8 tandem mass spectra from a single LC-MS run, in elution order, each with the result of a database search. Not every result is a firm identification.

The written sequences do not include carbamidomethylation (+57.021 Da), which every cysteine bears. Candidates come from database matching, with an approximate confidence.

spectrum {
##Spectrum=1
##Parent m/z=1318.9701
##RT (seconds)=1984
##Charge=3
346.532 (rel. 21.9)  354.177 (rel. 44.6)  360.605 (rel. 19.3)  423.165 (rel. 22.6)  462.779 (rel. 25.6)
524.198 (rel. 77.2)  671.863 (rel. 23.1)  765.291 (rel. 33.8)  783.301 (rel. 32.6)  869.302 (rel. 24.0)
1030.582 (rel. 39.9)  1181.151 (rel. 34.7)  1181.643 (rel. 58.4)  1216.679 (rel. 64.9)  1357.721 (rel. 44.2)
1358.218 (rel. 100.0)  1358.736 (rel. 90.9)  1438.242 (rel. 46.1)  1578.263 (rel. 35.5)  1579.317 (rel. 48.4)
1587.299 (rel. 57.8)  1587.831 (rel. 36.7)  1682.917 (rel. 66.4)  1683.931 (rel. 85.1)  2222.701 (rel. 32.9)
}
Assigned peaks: {"y(11)": 1216.679, "y(13)": 1358.736, "y(16)": 1682.917, "y(22) 2+": 1181.151, "y(25) 2+": 1357.721, "b(3)": 423.165, "b(7)": 783.301, "y(29)-NH3 2+": 1578.263, "b(7)-H2O": 765.291, "internal PQQ": 354.177, "y(22) 2+ isotope": 1181.643, "y(25) 2+ isotope": 1358.218, "y(16) isotope": 1683.931}
Suggested sequence: MQYGSTDPNSCPQQPLMVTHPNLAAPTPVMFVLANK (low, 60%)

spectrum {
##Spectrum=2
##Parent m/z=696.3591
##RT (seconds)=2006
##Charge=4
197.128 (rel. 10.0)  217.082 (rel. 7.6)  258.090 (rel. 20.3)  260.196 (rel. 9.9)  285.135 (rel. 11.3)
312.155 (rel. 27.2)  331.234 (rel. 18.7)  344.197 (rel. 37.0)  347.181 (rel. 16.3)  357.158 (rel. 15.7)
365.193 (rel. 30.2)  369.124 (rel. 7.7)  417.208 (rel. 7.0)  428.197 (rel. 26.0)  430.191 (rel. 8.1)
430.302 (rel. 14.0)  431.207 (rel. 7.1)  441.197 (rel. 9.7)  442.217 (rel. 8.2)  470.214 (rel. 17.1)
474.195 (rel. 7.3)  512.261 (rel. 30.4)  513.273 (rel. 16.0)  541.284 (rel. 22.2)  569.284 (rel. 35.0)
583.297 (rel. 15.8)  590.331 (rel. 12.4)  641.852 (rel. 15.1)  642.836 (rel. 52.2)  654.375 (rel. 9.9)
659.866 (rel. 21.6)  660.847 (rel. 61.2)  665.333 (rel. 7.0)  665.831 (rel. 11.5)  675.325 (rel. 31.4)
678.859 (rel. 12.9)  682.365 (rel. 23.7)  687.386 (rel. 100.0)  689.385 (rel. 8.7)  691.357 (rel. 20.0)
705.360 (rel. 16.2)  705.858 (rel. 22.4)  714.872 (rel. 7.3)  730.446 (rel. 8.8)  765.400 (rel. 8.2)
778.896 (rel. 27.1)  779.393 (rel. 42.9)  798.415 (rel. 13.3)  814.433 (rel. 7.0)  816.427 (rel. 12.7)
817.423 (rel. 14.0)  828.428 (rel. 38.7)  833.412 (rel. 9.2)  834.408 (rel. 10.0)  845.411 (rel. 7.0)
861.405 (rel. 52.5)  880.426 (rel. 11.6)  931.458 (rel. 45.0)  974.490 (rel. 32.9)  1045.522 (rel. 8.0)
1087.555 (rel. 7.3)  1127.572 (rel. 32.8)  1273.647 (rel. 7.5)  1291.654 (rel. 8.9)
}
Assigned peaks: {"y(2)": 260.196, "y(3)": 331.234, "y(4)": 430.302, "y(5)": 590.331, "y(6)": 687.386, "y(6) 2+": 344.197, "y(7)": 816.427, "y(8)": 931.458, "y(10)": 1127.572, "b(3)": 365.193, "b(4)": 512.261, "b(5)": 675.325, "b(6)": 861.405, "b(6) 2+": 431.207, "b(7)": 974.490, "b(12) 2+": 705.360, "b(13) 2+": 778.896, "b(14) 2+": 828.428, "y(7)-H2O": 798.415, "b(3)-H2O": 347.181, "a(6)": 833.412, "internal VP": 197.128, "internal PC": 258.090, "internal HF": 285.135, "internal PVD": 312.155, "internal PCV": 357.158, "internal PCVA": 428.197, "internal PVDE": 441.197, "internal PCVAL": 541.284, "b(12) 2+ isotope": 705.858, "b(13) 2+ isotope": 779.393}
Suggested sequence: NLHFYWILGAGHFVPVDEPCVALK (high, 99%)
Modifications: only the fixed ones | Chemical formula: C133H192N32O32S

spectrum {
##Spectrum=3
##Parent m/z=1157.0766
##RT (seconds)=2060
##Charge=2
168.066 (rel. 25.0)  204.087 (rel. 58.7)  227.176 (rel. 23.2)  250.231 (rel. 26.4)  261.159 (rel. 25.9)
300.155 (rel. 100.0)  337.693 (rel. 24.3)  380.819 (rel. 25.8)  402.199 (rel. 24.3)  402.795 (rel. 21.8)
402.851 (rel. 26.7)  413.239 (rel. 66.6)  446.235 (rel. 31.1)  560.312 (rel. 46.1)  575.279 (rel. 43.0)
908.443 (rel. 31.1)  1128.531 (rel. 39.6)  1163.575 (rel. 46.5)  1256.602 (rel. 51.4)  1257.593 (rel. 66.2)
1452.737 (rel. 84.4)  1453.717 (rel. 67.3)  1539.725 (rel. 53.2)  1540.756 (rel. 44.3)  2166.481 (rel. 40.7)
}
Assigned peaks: {"y(4)": 446.235, "y(5)": 575.279, "y(8)": 908.443, "y(10)": 1128.531, "y(12)": 1256.602, "y(15)": 1539.725, "b(3)": 300.155, "b(4)": 413.239, "b(5)": 560.312, "internal LL": 227.176, "internal LF": 261.159}
Suggested sequence: ADLLFVDSPVGAGYSFVEGNQK (fairly high, 90%)
Modifications: none | Chemical formula: C105H157N25O34

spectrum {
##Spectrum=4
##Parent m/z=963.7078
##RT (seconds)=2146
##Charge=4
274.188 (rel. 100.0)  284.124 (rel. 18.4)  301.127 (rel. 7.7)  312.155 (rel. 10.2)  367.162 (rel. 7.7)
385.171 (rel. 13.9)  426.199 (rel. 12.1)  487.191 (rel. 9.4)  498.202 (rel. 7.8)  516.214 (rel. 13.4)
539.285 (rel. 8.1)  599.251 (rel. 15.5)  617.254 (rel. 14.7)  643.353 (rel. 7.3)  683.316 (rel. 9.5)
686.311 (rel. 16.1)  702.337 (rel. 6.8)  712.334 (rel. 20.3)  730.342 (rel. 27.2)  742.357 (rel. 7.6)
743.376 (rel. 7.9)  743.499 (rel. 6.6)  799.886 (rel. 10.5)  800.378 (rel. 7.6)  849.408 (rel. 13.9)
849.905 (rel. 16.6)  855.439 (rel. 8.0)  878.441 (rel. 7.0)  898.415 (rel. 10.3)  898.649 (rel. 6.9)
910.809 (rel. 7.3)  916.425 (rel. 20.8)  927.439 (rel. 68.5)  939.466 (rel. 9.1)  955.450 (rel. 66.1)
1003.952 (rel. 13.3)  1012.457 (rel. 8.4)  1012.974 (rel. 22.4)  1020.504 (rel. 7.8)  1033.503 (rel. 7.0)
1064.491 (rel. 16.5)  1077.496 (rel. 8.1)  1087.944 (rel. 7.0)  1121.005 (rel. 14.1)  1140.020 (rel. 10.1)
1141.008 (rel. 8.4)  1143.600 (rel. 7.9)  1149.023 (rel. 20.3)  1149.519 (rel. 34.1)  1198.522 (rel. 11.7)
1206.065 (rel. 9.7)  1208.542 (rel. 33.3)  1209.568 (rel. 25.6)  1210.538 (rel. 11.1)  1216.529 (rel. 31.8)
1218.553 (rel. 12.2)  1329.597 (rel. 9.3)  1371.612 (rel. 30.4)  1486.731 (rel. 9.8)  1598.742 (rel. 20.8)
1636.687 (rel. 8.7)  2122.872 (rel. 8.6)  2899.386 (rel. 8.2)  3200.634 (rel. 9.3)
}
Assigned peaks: {"y(2)": 274.188, "y(5)": 683.316, "y(7)": 927.439, "y(8)": 1064.491, "y(10)": 1208.542, "y(11)": 1371.612, "y(11) 2+": 686.311, "y(13)": 1598.742, "y(14) 2+": 849.408, "y(16) 2+": 955.450, "y(17) 2+": 1012.457, "y(20) 2+": 1149.023, "y(15)-NH3 2+": 898.415, "y(17)-NH3 2+": 1003.952, "y(20)-H2O 2+": 1140.020, "internal PGE": 284.124, "internal WN": 301.127, "internal PDV": 312.155, "internal PGET": 385.171, "internal NPDV": 426.199, "internal WNAD": 487.191, "internal PGETM": 516.214, "internal PDVNL": 539.285, "y(14) 2+ isotope": 849.905, "y(20) 2+ isotope": 1149.519}
Suggested sequence: LIPGETMTLWNADIGSENPDVNLYGSHPFYMDVR (fairly high, 90%)
Modifications: none | Chemical formula: C172H255N43O54S2

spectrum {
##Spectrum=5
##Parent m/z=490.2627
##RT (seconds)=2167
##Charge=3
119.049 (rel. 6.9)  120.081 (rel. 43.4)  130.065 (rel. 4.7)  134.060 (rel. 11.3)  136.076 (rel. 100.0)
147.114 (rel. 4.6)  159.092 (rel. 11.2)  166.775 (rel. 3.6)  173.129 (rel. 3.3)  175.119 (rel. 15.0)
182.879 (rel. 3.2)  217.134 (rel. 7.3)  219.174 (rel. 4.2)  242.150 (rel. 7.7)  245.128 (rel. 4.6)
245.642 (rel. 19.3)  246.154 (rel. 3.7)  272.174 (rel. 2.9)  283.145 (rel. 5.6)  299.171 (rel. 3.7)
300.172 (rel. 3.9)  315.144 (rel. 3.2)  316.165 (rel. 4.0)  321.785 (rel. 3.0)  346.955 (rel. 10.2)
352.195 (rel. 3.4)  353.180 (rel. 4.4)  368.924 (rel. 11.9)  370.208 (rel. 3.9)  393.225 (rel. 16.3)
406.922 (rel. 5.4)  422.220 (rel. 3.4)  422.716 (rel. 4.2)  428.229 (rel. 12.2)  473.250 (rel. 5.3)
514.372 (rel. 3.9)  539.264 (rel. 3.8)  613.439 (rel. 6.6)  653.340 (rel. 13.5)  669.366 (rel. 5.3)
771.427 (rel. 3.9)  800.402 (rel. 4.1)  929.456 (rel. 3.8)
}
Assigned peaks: {"y(1)": 175.119, "y(2)": 246.154, "y(3)": 393.225, "y(4) 2+": 245.642, "y(5)": 653.340, "y(6)": 800.402, "b(2)": 300.172, "b(3)": 428.229, "b(6)": 669.366, "y(4)-NH3": 473.250, "a(2)": 272.174, "internal PF-CO": 217.134, "internal IQ": 242.150, "internal PF": 245.128, "internal QLG": 299.171, "internal PFA": 316.165, "internal QLGA": 370.208, "Imm-F": 120.081, "Imm-Y": 136.076, "Imm-W": 159.092}
Suggested sequence: WIQLGAFYPFAR (high, 99%)
Modifications: none | Chemical formula: C74H101N17O15

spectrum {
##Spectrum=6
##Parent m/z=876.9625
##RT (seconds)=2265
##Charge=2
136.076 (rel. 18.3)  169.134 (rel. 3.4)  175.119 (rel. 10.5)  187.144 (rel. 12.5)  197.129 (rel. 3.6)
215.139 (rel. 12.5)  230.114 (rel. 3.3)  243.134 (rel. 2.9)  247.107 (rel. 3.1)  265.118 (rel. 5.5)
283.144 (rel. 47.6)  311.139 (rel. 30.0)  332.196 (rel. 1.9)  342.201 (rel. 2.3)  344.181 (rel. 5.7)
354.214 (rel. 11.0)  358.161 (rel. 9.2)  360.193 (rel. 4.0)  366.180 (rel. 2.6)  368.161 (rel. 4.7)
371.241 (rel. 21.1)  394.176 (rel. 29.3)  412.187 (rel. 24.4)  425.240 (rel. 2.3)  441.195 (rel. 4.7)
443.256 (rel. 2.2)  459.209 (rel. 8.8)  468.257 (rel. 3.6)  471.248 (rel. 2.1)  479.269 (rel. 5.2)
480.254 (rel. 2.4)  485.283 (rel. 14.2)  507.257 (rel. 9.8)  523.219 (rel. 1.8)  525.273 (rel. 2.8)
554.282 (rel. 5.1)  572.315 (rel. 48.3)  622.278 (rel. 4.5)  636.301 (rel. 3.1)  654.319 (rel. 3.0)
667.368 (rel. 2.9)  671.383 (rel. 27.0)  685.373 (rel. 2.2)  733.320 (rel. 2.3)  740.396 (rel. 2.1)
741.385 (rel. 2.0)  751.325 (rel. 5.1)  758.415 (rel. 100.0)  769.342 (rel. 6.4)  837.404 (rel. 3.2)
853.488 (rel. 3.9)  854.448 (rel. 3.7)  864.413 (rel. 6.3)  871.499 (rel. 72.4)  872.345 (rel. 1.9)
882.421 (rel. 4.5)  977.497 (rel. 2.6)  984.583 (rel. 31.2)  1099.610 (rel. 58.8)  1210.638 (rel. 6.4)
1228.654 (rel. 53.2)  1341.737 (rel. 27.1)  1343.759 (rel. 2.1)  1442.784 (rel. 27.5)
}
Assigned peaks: {"y(1)": 175.119, "y(3)": 371.241, "y(4)": 485.283, "y(5)": 572.315, "y(6)": 671.383, "y(7)": 758.415, "y(8)": 871.499, "y(9)": 984.583, "y(10)": 1099.610, "y(11)": 1228.654, "y(12)": 1341.737, "y(13)": 1442.784, "b(2)": 311.139, "b(3)": 412.187, "b(4)": 525.273, "b(5)": 654.319, "b(6)": 769.342, "b(7)": 882.421, "y(3)-NH3": 354.214, "y(4)-NH3": 468.257, "y(7)-NH3": 741.385, "y(8)-H2O": 853.488, "y(11)-H2O": 1210.638, "b(3)-H2O": 394.176, "b(4)-H2O": 507.257, "b(5)-H2O": 636.301, "b(6)-H2O": 751.325, "b(7)-H2O": 864.413, "b(8)-H2O": 977.497, "a(2)": 283.144, "internal PV-CO": 169.134, "internal TL-CO": 187.144, "internal PV": 197.129, "internal TL": 215.139, "internal LE": 243.134, "internal YT-H2O": 247.107, "internal YT": 265.118, "internal DLL": 342.201, "internal TLE": 344.181, "internal LED": 358.161, "internal TLED": 459.209, "internal LEDL": 471.248, "Imm-Y": 136.076}
Suggested sequence: FYTLEDLLSVSNPVR (high, 99%)
Modifications: none | Chemical formula: C80H125N19O25

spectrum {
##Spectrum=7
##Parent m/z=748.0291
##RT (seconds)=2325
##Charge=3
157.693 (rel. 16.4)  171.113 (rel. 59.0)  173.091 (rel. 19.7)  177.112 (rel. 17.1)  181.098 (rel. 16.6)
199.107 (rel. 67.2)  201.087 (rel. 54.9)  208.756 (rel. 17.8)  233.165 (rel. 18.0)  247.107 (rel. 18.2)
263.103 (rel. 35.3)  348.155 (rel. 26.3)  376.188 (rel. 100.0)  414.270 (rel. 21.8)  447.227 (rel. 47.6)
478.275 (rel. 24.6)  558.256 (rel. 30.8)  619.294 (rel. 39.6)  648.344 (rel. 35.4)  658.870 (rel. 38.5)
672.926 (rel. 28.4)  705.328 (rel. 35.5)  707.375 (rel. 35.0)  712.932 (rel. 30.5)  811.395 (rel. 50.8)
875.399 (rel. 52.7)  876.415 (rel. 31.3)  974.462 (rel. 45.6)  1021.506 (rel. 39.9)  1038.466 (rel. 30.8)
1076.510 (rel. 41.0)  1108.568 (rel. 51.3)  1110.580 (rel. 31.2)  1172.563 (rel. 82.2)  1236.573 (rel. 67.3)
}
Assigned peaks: {"y(4)": 478.275, "y(7)": 875.399, "y(8)": 1038.466, "y(10)": 1236.573, "y(17) 2+": 1021.506, "b(2)": 201.087, "b(3)": 348.155, "y(4)-CH4SO": 414.270, "y(6)-CH4SO": 648.344, "y(8)-CH4SO": 974.462, "y(10)-CH4SO": 1172.563, "b(5)-H2O": 558.256, "b(6)-H2O": 705.328, "a(2)": 173.091, "internal FLD": 376.188, "internal AFLD": 447.227}
Suggested sequence: EAFLDFLAVPTYYSM[Oxidation]AM[Oxidation]LK (fairly high, 90%)
Modifications: oxidation on M15 and oxidation on M17 | Chemical formula: C105H156N20O30S2

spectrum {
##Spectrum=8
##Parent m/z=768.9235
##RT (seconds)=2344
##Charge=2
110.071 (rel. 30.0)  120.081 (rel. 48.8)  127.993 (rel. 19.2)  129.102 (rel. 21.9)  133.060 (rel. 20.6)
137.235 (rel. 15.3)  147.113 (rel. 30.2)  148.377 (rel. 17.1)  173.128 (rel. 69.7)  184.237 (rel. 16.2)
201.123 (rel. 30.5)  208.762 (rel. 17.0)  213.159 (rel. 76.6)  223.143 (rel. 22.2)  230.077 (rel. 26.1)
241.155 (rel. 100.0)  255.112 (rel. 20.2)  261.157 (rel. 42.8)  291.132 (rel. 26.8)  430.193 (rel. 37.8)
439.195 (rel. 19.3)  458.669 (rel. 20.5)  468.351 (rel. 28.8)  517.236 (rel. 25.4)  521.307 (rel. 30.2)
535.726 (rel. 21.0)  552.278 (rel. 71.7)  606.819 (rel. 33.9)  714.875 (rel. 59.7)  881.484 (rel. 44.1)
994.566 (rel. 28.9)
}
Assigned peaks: {"y(1)": 147.113, "y(2)": 261.157, "y(4)": 521.307, "y(7)": 881.484, "y(8)": 994.566, "b(2)": 201.123, "b(4)": 430.193, "y(1)-H2O": 129.102, "a(2)": 173.128, "Imm-F": 120.081}
Suggested sequence: SLNDLIFNVFINK (high, 99%)
Modifications: none | Chemical formula: C72H113N17O20

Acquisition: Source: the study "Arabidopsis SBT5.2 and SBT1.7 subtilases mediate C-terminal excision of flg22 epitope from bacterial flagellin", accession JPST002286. Experimental condition: organism: Arabidopsis thaliana; strain: Columbia; material: native 2D gel piece of submerged culture medium; genotype: wild type; medium: B5 liquid medium with 1% sucrose; extract: in-gel Lys-C/trypsin digest. The sample was digested using trypsin. The peptide ions were fragmented by HCD; the mass spectrometer was Q Exactive.